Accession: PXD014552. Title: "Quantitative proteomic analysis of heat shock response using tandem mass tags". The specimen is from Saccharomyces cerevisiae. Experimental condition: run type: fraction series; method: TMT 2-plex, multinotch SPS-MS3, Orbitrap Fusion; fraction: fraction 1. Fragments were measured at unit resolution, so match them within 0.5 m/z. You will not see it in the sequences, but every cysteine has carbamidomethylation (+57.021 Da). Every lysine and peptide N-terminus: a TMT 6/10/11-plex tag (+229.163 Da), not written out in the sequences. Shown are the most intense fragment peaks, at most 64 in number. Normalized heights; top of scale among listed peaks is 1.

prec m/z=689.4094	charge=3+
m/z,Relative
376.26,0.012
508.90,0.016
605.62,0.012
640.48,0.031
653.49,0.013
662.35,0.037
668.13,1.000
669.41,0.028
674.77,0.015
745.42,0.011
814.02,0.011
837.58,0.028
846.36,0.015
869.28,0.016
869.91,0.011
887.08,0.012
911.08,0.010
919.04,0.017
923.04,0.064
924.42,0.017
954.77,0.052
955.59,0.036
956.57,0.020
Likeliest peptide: unassigned
Neutral mass: 2065.206 Da